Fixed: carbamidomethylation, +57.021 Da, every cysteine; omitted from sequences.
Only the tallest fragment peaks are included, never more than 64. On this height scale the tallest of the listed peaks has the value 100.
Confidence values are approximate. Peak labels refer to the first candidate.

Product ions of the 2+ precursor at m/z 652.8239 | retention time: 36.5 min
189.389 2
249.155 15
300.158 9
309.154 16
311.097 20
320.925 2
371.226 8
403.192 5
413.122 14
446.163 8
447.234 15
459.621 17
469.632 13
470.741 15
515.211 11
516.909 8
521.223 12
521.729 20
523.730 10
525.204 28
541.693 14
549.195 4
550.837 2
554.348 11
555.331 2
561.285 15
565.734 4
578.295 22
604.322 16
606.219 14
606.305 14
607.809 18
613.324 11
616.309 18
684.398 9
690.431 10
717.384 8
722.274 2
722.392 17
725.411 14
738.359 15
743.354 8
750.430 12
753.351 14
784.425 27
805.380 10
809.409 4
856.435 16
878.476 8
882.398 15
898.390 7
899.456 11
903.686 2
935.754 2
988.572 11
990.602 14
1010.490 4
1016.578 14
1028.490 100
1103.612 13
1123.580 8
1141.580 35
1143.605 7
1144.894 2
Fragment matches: 784.425 is y6, 899.456 is y7, 1028.490 is y8, 1141.580 is y9, 521.223 is b4, 898.390 is b7, 1010.490 is y8-H2O, 1123.580 is y9-H2O, 249.155 is a2
Possible identities:
* YLEDTEFFLK (almost certain, 99%)
Mods: none | Chemical formula: C63H89N11O19 | Precursor mass error: -0.3 ppm | Bonds covered: 5 of 9 | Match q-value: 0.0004 | Precursor neutral mass: 1303.633 Da | Residues whose order the peaks leave open: T5-F7, F8-K10

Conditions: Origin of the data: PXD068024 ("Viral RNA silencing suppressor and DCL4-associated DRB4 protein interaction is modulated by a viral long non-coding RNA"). The sample was taken from Nicotiana benthamiana. Recorded for this sample: material: leaf; treatment: TurboID-EYFP-p14 (bait); extract: streptavidin enrichment of biotinylated proteins; dose: 200 µM biotin; time: 40 h post-infiltration plus 6 h biotin; method: timsTOF Pro 2, DDA. Digested with trypsin.